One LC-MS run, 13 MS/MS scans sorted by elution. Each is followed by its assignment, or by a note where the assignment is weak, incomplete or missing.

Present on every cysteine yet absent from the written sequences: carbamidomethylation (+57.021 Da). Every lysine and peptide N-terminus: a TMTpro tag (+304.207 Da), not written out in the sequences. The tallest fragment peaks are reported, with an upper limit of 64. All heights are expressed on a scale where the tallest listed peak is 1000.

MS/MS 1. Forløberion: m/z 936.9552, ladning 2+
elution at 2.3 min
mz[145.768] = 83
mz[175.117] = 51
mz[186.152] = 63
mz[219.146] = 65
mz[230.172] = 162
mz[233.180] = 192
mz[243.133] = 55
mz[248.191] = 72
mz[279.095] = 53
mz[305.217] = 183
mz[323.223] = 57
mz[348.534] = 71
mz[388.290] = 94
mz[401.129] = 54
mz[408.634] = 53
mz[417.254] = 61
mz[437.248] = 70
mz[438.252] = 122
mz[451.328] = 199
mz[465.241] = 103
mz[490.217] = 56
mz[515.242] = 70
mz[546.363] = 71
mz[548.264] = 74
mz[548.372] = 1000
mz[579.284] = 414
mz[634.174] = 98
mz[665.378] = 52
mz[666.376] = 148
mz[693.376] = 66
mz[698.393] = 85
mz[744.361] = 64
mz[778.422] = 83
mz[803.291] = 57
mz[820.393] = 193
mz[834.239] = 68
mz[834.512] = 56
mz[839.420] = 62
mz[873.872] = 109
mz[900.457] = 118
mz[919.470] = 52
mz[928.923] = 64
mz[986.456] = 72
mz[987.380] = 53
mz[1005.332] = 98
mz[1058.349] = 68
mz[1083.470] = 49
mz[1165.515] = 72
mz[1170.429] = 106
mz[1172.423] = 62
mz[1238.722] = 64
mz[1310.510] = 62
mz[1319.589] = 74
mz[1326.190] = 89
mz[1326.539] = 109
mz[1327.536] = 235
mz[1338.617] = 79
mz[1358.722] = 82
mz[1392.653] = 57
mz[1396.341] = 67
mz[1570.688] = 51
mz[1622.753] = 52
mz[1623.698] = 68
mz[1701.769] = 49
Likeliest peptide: CNINCDEDPK, 0.90
Assignments: [(451.328, "y1 +K"), (548.372, "y2 +P"), (465.241, "b1 +C"), (579.284, "b2 +N"), (437.248, "a1"), (305.217, "intact tag")]

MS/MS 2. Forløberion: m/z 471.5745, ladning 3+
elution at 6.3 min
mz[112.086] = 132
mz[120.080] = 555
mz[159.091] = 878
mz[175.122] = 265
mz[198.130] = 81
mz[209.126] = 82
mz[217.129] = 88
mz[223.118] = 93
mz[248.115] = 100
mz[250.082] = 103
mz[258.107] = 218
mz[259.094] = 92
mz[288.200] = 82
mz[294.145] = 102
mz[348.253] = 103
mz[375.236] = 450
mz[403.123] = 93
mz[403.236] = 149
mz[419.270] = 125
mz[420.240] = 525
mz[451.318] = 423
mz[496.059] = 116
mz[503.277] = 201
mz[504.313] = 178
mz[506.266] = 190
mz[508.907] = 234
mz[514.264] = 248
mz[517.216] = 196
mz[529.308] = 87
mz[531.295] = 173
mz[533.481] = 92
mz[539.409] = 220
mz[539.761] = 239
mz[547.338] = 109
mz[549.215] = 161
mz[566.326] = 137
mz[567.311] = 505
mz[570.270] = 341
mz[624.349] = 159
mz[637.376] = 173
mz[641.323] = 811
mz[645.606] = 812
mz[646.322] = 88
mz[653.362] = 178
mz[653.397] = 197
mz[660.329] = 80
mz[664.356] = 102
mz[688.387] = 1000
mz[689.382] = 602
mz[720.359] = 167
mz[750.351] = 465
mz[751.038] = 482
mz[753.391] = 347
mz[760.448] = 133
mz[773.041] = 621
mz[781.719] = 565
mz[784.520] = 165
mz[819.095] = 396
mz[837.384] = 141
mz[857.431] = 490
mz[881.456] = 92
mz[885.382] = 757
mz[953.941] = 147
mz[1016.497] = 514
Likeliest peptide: DFWEQEVR, 0.99
Assignments: [(175.122, "y1 +R"), (403.236, "y3 +EV"), (531.295, "y4 +Q"), (660.329, "y5 +E"), (420.240, "b1 +D"), (567.311, "b2 +F"), (753.391, "b3 +W"), (514.264, "y4-NH3"), (112.086, "immonium R-NH3"), (120.080, "immonium F"), (159.091, "immonium W")]

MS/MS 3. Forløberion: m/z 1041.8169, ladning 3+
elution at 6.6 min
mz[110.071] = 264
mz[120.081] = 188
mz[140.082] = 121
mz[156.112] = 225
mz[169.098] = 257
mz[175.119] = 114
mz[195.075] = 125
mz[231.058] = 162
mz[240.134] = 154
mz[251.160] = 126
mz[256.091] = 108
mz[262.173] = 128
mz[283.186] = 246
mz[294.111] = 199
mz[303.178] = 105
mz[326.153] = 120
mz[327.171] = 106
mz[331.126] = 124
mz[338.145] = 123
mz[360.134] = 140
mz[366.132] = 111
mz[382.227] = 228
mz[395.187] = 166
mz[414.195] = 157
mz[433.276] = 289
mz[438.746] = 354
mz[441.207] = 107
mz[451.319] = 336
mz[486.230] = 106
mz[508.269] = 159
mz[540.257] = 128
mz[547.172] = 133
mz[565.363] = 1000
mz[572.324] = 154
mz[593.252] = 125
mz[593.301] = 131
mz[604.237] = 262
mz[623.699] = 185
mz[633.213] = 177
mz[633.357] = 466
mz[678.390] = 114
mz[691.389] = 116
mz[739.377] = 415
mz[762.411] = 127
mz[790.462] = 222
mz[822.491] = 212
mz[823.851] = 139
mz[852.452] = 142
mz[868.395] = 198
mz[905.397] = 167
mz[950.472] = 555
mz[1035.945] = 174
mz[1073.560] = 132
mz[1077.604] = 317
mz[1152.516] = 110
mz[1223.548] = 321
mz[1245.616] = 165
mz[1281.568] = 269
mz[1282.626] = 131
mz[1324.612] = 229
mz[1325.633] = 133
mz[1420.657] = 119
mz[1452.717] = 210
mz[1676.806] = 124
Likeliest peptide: QCLEDSDAGASNEYDSSPAAWNK, 0.90
Assignments: [(451.319, "y1 +K"), (565.363, "y2 +N"), (283.186, "y2++"), (822.491, "y4 +AW"), (1077.604, "y7 +SPA"), (433.276, "b1 +Q"), (593.301, "b2 +C"), (950.472, "b5 +LED"), (1152.516, "b7 +SD"), (1223.548, "b8 +A"), (438.746, "y5-NH3++"), (1420.657, "b11-H2O"), (678.390, "a3"), (240.134, "int(PAA)"), (331.126, "int(SNE)"), (366.132, "int(YDS)"), (540.257, "int(PAAWN)")]

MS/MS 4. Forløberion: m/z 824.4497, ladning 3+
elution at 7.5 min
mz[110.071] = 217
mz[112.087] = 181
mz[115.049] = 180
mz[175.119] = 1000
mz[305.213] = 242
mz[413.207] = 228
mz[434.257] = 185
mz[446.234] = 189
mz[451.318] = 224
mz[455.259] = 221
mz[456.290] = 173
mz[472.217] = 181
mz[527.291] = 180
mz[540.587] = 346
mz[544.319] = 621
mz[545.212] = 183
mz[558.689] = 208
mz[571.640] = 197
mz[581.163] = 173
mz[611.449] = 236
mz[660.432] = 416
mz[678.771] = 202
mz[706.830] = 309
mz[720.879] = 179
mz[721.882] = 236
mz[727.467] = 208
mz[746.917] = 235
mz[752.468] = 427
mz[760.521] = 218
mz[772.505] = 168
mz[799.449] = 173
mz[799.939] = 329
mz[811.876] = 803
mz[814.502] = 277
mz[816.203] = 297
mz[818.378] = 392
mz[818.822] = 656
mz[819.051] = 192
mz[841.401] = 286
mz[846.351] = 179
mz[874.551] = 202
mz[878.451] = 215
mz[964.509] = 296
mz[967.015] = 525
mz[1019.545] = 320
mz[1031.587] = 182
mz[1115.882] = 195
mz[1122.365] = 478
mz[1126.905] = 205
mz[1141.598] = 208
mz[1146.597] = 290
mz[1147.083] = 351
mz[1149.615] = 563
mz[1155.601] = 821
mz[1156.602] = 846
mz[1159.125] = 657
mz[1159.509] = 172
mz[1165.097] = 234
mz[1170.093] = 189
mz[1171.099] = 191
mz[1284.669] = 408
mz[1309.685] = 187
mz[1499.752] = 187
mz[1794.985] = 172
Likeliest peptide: EIIIEERPGQELTDVNGVR, 0.90
Assignments: [(175.119, "y1 +R"), (544.319, "y5"), (1284.669, "y12"), (720.879, "y13++ +R"), (1019.545, "y18++"), (434.257, "b1 +E"), (660.432, "b3 +II"), (1031.587, "b6 +IEE"), (799.939, "b11++"), (964.509, "b14++ +LTD"), (527.291, "y5-NH3"), (841.401, "y15-NH3++"), (1794.985, "b13-H2O"), (112.087, "immonium R-NH3"), (305.213, "intact tag")]

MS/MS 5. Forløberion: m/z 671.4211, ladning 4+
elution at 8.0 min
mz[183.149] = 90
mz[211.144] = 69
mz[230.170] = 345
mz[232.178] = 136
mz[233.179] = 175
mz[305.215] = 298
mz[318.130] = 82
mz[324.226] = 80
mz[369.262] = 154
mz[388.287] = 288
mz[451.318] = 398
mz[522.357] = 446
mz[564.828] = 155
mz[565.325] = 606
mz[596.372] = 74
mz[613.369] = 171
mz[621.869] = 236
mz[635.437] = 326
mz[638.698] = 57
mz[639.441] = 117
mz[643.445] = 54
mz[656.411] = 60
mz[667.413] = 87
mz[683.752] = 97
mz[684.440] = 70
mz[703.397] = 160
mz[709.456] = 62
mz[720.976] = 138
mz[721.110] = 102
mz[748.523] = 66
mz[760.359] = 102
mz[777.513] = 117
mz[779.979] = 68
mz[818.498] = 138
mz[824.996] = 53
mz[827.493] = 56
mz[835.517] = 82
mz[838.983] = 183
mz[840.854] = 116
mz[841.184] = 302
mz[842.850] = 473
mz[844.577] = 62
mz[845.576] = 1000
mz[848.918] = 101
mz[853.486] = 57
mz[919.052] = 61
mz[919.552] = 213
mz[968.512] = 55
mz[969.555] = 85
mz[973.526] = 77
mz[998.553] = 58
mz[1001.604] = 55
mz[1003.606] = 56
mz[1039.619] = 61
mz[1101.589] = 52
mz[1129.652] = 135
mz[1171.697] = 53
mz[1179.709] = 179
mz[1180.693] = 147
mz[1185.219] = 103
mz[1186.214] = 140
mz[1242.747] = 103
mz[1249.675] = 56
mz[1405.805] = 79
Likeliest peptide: KYNDIYKPLLAK, 0.99
Assignments: [(451.318, "y1 +K"), (522.357, "y2 +A"), (635.437, "y3 +L"), (748.523, "y4 +L"), (845.576, "y5 +P"), (639.441, "y6++ +K"), (720.976, "y7++ +Y"), (777.513, "y8++ +I"), (369.262, "b1++ +K"), (1129.652, "b4 +YND"), (565.325, "b4++"), (621.869, "b5++ +I"), (1405.805, "b6 +Y"), (703.397, "b6++"), (919.552, "b7++ +K"), (613.369, "b7+++"), (721.110, "b10+++ +PLL"), (183.149, "int(PL-CO)"), (211.144, "int(PL)"), (324.226, "int(PLL)"), (596.372, "int(YK)"), (643.445, "int(KPL)"), (709.456, "int(IYK)"), (305.215, "intact tag")]

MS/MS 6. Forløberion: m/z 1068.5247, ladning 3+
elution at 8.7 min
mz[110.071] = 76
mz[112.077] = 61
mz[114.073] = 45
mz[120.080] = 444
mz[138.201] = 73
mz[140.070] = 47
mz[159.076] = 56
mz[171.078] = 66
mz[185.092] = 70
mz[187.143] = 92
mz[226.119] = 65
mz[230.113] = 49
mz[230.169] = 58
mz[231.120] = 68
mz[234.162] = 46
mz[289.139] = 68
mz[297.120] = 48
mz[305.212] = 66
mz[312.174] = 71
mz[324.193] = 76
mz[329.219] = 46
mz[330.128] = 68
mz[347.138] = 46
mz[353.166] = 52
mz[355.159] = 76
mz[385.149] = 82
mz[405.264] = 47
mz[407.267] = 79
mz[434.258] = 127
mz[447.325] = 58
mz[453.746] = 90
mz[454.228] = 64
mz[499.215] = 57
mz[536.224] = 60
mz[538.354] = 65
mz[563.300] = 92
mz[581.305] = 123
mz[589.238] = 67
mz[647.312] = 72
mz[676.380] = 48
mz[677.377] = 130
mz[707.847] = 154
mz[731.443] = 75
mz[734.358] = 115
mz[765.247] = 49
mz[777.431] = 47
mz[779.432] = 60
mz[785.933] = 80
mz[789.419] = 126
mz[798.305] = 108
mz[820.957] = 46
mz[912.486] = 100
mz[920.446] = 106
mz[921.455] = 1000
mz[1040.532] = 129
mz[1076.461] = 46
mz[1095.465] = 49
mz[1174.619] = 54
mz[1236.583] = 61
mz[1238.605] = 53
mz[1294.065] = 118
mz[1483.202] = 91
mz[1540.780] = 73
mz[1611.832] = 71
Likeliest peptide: EEIMVQGM(ox)PQEPVNIEEGDGYSK, 0.65 / EEIM(ox)VQGMPQEPVNIEEGDGYSK, 0.25
Assignments for the first candidate: [(538.354, "y2 +SK"), (1611.832, "y12"), (434.258, "b1 +E"), (563.300, "b2 +E"), (676.380, "b3 +I"), (1238.605, "b8"), (912.486, "y6-H2O"), (789.419, "b4-H2O"), (1174.619, "b8-CH4SO")]

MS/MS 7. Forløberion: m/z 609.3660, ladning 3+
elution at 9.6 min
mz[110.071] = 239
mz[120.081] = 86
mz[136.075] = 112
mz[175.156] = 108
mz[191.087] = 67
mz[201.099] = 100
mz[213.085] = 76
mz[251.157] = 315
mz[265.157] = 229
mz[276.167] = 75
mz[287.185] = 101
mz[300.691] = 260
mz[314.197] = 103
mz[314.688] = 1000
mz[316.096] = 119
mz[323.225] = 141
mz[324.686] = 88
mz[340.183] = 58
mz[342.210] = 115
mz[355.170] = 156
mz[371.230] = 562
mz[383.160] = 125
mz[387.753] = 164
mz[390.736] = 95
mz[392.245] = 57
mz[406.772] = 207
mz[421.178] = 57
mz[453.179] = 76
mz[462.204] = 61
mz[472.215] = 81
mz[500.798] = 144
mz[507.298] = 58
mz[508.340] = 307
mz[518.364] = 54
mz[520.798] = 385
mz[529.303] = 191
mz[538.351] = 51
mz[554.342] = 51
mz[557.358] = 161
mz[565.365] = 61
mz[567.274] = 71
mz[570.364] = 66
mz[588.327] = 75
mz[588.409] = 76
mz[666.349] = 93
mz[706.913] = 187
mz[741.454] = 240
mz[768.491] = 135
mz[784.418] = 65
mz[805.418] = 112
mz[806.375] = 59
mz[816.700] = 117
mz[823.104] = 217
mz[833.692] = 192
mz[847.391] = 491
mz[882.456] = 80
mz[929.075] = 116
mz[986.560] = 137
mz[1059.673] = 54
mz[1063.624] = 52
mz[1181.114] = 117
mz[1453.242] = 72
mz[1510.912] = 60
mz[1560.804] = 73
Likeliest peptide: SHVLVMSFIGK, 0.99
Assignments: [(508.340, "y2 +GK"), (768.491, "y4 +FI"), (986.560, "y6 +MS"), (392.245, "b1 +S"), (529.303, "b2 +H"), (265.157, "b2++"), (314.688, "b3++ +V"), (741.454, "b4 +L"), (371.230, "b4++"), (520.798, "b7-H2O++"), (110.071, "immonium H"), (120.081, "immonium F")]

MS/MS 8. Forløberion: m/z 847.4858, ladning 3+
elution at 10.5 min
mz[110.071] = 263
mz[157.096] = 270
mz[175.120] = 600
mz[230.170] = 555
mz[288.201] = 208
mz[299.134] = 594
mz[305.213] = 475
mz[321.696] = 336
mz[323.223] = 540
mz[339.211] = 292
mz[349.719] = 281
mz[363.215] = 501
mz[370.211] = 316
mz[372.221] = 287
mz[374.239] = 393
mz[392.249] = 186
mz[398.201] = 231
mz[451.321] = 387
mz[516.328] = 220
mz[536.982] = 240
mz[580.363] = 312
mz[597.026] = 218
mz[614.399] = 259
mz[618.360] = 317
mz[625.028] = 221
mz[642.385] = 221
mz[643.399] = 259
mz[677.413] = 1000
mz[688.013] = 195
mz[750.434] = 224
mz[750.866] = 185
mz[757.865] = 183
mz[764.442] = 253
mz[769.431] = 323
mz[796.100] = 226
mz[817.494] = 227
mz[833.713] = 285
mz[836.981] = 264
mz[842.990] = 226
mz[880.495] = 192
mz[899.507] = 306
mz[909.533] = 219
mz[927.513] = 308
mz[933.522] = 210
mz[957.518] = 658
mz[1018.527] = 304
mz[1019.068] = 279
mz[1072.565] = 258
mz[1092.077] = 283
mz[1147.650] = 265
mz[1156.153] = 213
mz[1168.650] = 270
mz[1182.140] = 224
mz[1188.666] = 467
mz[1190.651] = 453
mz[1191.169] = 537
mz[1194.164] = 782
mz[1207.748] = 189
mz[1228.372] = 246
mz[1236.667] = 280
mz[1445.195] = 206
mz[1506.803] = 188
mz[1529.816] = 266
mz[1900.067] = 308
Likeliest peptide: SLHTLFGDKLCTVATLR, 0.90
Assignments: [(175.120, "y1 +R"), (288.201, "y2 +L"), (933.522, "y8"), (769.431, "y11++ +GDK"), (899.507, "y13++ +LF"), (392.249, "b1 +S"), (642.385, "b3 +LH"), (321.696, "b3++"), (372.221, "b4++ +T"), (363.215, "b4-H2O++"), (614.399, "a3"), (110.071, "immonium H"), (305.213, "intact tag")]

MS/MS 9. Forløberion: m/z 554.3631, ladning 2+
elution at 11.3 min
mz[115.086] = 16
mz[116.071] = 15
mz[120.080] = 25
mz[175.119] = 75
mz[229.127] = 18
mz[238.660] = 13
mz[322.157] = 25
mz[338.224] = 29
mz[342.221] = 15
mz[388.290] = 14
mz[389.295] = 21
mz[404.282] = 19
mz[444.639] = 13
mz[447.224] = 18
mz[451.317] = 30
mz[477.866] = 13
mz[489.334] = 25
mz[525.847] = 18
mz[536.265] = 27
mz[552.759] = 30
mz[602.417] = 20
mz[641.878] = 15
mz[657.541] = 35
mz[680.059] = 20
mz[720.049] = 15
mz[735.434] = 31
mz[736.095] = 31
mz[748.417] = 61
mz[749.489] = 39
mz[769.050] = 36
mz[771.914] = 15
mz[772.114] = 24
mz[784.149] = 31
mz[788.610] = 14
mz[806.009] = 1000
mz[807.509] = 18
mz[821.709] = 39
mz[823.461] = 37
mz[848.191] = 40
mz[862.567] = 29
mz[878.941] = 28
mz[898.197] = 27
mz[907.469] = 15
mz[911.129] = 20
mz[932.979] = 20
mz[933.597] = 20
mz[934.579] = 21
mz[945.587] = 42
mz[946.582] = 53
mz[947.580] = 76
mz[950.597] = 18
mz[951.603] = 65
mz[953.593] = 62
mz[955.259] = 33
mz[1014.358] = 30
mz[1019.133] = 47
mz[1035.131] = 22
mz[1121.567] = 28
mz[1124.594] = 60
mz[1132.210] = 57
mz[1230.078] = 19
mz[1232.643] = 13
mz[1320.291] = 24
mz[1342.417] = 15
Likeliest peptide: LALFLAR, 0.90
Assignments: [(175.119, "y1 +R"), (489.334, "b2 +LA"), (602.417, "b3 +L"), (749.489, "b4 +F"), (862.567, "b5 +L"), (933.597, "b6 +A"), (229.127, "y2-NH3"), (120.080, "immonium F")]

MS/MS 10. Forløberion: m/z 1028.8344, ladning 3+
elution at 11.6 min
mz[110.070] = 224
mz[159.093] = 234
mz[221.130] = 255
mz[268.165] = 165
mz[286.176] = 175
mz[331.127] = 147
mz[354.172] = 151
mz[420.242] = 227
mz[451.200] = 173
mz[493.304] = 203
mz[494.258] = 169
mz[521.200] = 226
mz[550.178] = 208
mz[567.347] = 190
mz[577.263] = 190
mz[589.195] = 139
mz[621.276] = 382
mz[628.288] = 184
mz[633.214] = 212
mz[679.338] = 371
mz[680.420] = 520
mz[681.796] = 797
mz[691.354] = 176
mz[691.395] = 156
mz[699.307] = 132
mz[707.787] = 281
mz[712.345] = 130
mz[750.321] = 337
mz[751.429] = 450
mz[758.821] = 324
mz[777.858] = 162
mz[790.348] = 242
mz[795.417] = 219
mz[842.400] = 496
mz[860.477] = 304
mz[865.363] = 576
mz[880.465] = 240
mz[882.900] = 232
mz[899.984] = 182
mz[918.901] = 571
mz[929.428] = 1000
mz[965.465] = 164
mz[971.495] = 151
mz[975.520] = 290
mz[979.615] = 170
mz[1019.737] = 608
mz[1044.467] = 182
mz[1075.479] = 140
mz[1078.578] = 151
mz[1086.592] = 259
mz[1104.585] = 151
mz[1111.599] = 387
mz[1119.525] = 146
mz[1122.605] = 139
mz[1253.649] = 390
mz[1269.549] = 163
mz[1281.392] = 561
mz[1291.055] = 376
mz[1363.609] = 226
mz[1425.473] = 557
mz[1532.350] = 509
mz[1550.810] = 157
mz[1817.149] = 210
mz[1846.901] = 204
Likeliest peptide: DQMYSDGNFTDVSVVEIEANDK, 0.90
Assignments: [(751.429, "y4"), (880.465, "y5 +E"), (1122.605, "y7 +EI"), (420.242, "b1 +D"), (679.338, "b3 +QM"), (842.400, "b4 +Y"), (929.428, "b5 +S"), (1044.467, "b6 +D"), (1104.585, "y7-H2O")]

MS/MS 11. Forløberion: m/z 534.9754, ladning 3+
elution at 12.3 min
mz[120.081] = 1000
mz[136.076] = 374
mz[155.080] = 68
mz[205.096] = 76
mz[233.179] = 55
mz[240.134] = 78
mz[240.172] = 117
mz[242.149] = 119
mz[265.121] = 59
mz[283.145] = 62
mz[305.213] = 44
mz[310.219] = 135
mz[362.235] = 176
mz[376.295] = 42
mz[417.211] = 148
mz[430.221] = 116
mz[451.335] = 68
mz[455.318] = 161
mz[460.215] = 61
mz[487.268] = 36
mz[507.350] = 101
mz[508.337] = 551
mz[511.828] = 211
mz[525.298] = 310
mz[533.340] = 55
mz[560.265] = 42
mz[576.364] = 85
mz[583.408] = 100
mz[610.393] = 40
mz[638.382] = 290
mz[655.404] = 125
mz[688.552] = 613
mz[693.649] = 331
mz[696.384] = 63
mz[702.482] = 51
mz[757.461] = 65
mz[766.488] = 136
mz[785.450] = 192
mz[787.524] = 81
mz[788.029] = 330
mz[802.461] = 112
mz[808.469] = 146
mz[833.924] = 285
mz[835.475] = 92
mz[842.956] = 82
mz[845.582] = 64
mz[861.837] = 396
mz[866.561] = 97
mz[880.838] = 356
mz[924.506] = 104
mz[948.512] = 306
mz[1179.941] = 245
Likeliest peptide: GYLFYFGK, 0.99
Assignments: [(508.337, "y2 +GK"), (655.404, "y3 +F"), (362.235, "b1 +G"), (525.298, "b2 +Y"), (638.382, "b3 +L"), (785.450, "b4 +F"), (948.512, "b5 +Y"), (120.081, "immonium F"), (136.076, "immonium Y"), (305.213, "intact tag")]

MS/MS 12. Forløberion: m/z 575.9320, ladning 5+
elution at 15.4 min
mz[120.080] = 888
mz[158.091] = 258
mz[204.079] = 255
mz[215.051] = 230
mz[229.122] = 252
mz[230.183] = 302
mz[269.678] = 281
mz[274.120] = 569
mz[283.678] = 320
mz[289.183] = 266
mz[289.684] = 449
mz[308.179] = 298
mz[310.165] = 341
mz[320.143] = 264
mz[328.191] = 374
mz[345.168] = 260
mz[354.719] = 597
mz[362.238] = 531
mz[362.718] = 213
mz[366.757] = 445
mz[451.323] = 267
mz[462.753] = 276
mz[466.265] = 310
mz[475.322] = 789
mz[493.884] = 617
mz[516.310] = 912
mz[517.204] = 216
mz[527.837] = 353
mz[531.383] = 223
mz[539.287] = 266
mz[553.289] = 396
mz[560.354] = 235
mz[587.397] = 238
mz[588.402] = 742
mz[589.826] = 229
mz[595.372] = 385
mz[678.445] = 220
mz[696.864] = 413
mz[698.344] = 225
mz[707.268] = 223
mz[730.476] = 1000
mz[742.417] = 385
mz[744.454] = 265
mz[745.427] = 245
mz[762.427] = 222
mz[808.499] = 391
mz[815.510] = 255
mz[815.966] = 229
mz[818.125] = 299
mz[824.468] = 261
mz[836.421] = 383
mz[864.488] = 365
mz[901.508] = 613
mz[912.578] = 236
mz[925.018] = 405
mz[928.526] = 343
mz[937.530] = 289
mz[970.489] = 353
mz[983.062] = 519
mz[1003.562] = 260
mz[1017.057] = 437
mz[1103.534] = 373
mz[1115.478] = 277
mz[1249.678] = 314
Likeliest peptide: GLIAAICAGPTALLAHEIGFGSK, 0.99
Assignments: [(451.323, "y1 +K"), (269.678, "y2++ +S"), (595.372, "y3 +G"), (589.826, "y8++"), (1249.678, "y9 +A"), (516.310, "y12+++ +ALL"), (824.468, "y13++ +T"), (901.508, "y15++ +GP"), (1017.057, "y17++ +CA"), (362.238, "b1 +G"), (475.322, "b2 +L"), (588.402, "b3 +I"), (730.476, "b5 +AA"), (289.183, "y3-H2O++"), (362.718, "y4-H2O++"), (815.966, "y13-NH3++"), (864.488, "y14-NH3++"), (928.526, "y16-NH3++"), (120.080, "immonium F")]

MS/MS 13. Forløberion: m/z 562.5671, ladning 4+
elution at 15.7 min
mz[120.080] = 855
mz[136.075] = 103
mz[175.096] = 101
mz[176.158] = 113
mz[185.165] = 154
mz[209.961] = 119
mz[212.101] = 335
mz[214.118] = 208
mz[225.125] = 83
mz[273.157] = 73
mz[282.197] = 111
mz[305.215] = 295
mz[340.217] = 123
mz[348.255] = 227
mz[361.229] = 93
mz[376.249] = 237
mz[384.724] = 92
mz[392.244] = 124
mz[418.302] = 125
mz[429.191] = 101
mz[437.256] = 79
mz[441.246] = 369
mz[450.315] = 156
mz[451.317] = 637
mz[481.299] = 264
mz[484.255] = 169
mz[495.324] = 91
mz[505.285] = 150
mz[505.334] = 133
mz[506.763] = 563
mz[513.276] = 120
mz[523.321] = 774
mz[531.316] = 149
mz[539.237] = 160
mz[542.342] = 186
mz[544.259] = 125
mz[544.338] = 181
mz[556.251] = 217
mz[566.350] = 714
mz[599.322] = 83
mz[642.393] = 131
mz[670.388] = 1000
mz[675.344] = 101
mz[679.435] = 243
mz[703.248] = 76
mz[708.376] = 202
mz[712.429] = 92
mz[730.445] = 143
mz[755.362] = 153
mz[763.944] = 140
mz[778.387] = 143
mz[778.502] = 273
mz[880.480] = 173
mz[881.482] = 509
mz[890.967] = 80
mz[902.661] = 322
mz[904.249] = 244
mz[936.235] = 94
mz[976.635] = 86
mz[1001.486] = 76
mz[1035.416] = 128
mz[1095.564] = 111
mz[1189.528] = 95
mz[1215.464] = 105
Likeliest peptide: AFFPNMVNMIVLDK, 0.99
Assignments: [(451.317, "y1 +K"), (566.350, "y2 +D"), (679.435, "y3 +L"), (340.217, "y3++"), (778.502, "y4 +V"), (376.249, "b1 +A"), (523.321, "b2 +F"), (670.388, "b3 +F"), (881.482, "b5 +PN"), (348.255, "a1"), (495.324, "a2"), (642.393, "a3"), (212.101, "int(PN)"), (214.118, "int(VN)"), (556.251, "int(PNMVN)"), (120.080, "immonium F"), (305.215, "intact tag")]

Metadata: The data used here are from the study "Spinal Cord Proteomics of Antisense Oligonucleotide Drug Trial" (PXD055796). Species: Homo sapiens. Experimental condition: run type: fraction series; material: spinal cord tissue; extract: high-pH reversed-phase peptide fraction; fraction: 49. Proteolysis: trypsin. Acquisition details: instrument Orbitrap Astral, fragmentation HCD.